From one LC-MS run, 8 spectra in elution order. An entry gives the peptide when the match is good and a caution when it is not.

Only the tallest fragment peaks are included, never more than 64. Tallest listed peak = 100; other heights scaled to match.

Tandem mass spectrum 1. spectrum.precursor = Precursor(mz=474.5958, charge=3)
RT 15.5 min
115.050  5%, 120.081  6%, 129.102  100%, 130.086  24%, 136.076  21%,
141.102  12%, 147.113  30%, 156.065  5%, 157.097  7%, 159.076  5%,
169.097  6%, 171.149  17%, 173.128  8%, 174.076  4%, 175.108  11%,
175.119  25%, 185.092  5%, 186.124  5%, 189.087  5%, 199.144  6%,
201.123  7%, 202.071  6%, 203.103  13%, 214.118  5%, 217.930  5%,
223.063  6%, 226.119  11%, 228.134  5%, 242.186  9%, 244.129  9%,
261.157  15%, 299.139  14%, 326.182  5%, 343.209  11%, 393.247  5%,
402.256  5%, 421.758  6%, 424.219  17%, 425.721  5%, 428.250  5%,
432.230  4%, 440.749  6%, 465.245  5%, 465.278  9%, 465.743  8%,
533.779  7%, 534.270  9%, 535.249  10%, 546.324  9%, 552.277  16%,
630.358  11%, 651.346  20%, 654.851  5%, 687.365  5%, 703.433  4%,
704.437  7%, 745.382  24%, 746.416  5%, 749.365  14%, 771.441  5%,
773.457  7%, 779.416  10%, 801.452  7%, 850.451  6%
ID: LKADTK[GG]VQYNK
Confidence: very likely, 85%
Other contenders: LK[GG]ADTKVQYNK [long shot, 15%]
The doubt is over which residue is modified.
Elemental formula: C62H104N18O20; Taxon: Phaffia rhodozyma; Precursor neutral mass: 1420.766 Da
Matched peaks under the best match: {"147.113": "y1", "261.157": "y2", "424.219": "y3", "552.277": "y4", "651.346": "y5", "654.851": "y10++", "242.186": "b2", "428.250": "b4", "771.441": "b6", "129.102": "y1-H2O", "130.086": "y1-NH3", "244.129": "y2-NH3", "534.270": "y4-H2O", "535.249": "y4-NH3", "136.076": "imm Y"}

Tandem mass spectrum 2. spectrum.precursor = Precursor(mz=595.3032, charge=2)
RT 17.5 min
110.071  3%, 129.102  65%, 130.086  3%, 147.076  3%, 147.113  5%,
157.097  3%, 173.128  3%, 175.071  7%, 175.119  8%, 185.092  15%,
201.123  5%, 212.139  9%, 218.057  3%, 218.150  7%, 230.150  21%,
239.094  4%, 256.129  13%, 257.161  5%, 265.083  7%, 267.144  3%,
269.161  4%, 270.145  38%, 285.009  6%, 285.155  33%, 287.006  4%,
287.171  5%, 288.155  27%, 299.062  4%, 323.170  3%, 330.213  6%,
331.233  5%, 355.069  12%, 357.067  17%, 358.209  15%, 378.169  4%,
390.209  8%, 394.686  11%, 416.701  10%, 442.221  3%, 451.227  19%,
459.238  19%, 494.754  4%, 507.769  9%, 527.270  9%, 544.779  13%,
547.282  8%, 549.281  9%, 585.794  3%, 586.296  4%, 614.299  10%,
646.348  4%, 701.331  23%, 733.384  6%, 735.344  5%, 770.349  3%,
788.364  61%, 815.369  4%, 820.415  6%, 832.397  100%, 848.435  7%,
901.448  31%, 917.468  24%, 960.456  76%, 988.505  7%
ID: TKGAPGEGMVSR
Confidence: near certain, 99%
Other contenders: none in contention
Elemental formula: C48H84N16O17S; Taxon: Phaffia rhodozyma; Precursor neutral mass: 1188.592 Da
Matched peaks: {"175.119": "y1", "549.281": "y5", "735.344": "y7", "832.397": "y8", "416.701": "y8++", "960.456": "y10", "544.779": "y11++", "230.150": "b2", "287.171": "b3", "358.209": "b4", "815.369": "y8-NH3", "212.139": "b2-H2O", "269.161": "b3-H2O", "270.145": "b3-NH3", "330.213": "a4", "586.296": "precursor-H2O++", "257.161": "internal KGA"}
Probable co-eluting peptide: SSILSSSHSAGR (2+, m/z 594.80): b2 175.071, b3 288.155, y4 390.209, y5 527.270, y6 614.299, y7 701.331, y8 788.364, y9 901.448

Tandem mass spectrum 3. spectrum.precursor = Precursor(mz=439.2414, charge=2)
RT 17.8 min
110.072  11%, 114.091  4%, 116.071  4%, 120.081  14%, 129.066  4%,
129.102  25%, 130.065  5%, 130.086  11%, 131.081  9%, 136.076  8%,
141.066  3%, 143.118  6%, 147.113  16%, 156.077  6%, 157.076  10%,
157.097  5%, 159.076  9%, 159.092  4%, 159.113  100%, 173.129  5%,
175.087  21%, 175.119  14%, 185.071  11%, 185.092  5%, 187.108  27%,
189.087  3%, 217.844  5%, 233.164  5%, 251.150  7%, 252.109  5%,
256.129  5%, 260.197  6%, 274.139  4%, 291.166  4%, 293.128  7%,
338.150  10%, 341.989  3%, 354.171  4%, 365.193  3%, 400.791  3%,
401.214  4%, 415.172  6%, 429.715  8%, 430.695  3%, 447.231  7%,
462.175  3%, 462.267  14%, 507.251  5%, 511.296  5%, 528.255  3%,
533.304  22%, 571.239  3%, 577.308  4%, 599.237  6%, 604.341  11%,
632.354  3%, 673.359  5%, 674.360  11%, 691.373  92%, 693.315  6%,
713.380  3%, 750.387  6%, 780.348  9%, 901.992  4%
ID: SVSAASSIR
Confidence: near certain, 99%
Other contenders: none in contention
Elemental formula: C35H64N12O14; Taxon: Phaffia rhodozyma; Precursor neutral mass: 876.468 Da
Matched peaks: {"175.119": "y1", "462.267": "y4", "533.304": "y5", "604.341": "y6", "691.373": "y7", "187.108": "b2", "274.139": "b3", "673.359": "y7-H2O", "256.129": "b3-H2O", "159.113": "a2", "131.081": "internal SA-CO", "141.066": "internal SA-H2O", "159.076": "internal SA"}

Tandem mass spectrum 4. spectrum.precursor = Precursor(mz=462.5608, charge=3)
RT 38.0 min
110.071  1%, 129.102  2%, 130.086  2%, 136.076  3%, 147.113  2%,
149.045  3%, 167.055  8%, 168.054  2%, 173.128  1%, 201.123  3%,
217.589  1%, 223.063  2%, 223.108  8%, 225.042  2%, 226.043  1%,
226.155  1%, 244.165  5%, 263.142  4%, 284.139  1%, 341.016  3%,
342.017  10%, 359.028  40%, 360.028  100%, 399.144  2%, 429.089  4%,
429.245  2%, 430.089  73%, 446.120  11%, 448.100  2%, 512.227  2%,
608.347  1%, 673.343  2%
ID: TC[Carbamidomethyl]HLMSNINAPK
Confidence: very likely, 90%
Other contenders: none in contention
Elemental formula: C57H96N18O18S2; Taxon: Phaffia rhodozyma; Precursor neutral mass: 1384.661 Da
Matched peaks: {"147.113": "y1", "244.165": "y2", "429.245": "y4", "399.144": "b3", "512.227": "b4", "129.102": "y1-H2O", "130.086": "y1-NH3", "226.155": "y2-H2O", "110.071": "imm H"}

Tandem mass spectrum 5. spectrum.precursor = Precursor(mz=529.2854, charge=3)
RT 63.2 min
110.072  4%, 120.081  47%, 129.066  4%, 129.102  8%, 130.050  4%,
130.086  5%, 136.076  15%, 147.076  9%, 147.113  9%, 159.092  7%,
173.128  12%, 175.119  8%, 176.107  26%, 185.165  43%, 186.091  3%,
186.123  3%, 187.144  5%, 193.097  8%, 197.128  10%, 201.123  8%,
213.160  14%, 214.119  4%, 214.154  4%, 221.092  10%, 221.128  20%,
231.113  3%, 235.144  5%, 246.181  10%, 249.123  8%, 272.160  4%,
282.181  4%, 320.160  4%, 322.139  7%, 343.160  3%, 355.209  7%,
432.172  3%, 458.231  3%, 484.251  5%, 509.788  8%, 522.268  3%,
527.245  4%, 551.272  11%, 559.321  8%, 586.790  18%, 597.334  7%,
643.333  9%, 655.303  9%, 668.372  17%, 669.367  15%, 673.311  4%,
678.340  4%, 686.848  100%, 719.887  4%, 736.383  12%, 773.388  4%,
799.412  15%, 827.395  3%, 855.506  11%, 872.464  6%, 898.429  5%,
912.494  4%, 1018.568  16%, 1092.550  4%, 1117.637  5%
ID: FTGYVYGGRPLEVK
Confidence: near certain, 99%
Other contenders: none in contention
Elemental formula: C75H112N18O20; Taxon: Phaffia rhodozyma; Precursor neutral mass: 1584.834 Da
Matched peaks: {"147.113": "y1", "246.181": "y2", "855.506": "y8", "1018.568": "y9", "509.788": "y9++", "1117.637": "y10", "559.321": "y10++", "669.367": "y12++", "719.887": "y13++", "249.123": "b2", "129.102": "y1-H2O", "130.086": "y1-NH3", "231.113": "b2-H2O", "221.128": "a2", "320.160": "internal GYV", "322.139": "internal TGY", "120.081": "imm F", "136.076": "imm Y"}

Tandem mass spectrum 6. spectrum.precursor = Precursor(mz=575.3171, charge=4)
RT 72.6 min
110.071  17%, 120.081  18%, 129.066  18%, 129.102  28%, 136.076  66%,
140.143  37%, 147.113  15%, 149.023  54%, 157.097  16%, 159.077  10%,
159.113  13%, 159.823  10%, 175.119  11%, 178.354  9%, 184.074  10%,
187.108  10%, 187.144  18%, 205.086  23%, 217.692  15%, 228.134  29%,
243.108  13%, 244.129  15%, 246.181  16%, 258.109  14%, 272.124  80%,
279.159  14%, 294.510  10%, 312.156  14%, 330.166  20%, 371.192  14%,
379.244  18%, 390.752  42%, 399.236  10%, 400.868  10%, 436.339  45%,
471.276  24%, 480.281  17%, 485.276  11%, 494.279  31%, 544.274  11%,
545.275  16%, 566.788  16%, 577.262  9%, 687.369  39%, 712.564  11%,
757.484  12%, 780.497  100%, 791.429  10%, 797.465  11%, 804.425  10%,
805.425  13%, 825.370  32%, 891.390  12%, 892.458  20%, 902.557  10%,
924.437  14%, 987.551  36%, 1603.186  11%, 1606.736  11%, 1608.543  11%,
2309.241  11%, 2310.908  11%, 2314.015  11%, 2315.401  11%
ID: KHIAAYLLLATGGNTSPSAADVK
Confidence: toss-up, 60%
Other contenders: none in contention
Precursor neutral mass: 2297.239 Da
Matched peaks: {"147.113": "y1", "246.181": "y2", "687.369": "y7", "379.244": "b3", "797.465": "b7", "399.236": "b7++", "129.102": "y1-H2O", "485.276": "y5-H2O", "110.071": "imm H", "136.076": "imm Y"}

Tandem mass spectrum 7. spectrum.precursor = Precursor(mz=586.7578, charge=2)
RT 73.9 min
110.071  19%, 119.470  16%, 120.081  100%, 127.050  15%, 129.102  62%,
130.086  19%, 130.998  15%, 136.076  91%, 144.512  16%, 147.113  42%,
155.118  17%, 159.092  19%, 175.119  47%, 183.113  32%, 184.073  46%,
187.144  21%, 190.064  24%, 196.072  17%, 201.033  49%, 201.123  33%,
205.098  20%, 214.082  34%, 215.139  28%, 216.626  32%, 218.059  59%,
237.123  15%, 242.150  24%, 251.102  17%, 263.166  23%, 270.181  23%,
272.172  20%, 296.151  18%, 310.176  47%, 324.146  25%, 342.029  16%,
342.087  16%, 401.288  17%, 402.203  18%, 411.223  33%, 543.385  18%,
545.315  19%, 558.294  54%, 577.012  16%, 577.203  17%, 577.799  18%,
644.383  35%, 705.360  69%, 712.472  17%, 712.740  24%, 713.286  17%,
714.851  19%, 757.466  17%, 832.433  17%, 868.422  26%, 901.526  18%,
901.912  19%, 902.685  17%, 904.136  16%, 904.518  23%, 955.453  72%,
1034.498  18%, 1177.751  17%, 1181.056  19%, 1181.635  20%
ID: GC[Carbamidomethyl]SYFFTYK
Confidence: near certain, 99%
Other contenders: none in contention
Elemental formula: C56H73N11O15S; Taxon: Phaffia rhodozyma; Precursor neutral mass: 1171.501 Da
Matched peaks: {"147.113": "y1", "310.176": "y2", "411.223": "y3", "558.294": "y4", "705.360": "y5", "868.422": "y6", "955.453": "y7", "218.059": "b2", "129.102": "y1-H2O", "130.086": "y1-NH3", "190.064": "a2", "120.081": "imm F", "136.076": "imm Y"}

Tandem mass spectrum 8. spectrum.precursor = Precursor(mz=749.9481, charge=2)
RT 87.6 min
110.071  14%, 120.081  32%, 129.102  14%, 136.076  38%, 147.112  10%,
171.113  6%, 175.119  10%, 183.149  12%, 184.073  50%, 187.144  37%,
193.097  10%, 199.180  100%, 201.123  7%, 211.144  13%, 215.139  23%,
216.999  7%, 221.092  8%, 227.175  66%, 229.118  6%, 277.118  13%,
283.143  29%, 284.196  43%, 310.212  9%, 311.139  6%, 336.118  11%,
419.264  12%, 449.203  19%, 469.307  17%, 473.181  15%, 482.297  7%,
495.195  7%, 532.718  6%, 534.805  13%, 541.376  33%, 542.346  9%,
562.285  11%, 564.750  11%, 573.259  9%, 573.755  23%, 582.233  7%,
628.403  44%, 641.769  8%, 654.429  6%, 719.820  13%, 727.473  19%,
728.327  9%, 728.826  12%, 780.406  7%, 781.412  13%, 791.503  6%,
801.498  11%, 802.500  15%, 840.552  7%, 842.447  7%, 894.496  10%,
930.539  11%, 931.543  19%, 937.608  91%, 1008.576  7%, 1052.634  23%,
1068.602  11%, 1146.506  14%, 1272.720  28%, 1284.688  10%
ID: ILGYDPLVSPALLK
Confidence: near certain, 99%
Other contenders: none in contention
Elemental formula: C72H119N15O19; Taxon: Phaffia rhodozyma; Precursor neutral mass: 1497.882 Da
Matched peaks: {"147.112": "y1", "541.376": "y5", "628.403": "y6", "727.473": "y7", "840.552": "y8", "937.608": "y9", "469.307": "y9++", "1052.634": "y10", "1272.720": "y12", "227.175": "b2", "284.196": "b3", "562.285": "b5", "129.102": "y1-H2O", "199.180": "a2", "171.113": "internal LG", "183.149": "internal PL-CO", "193.097": "internal GY-CO", "211.144": "internal PL", "221.092": "internal GY", "310.212": "internal PLV", "336.118": "internal GYD", "449.203": "internal LGYD", "136.076": "imm Y"}

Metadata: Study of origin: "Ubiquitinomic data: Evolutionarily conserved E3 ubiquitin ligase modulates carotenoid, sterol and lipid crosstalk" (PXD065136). The sample originates from Phaffia rhodozyma. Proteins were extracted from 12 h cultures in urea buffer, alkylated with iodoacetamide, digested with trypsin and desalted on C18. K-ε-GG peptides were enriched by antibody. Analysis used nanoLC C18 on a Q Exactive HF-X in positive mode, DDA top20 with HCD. Recorded for this sample: strain: CBS 6938; material: cells; time: 12 h culture; extract: K-ε-GG ubiquitin remnant peptide enrichment. Protease: trypsin. The fragmentation method was HCD, and the measurements were made on Q Exactive HF-X.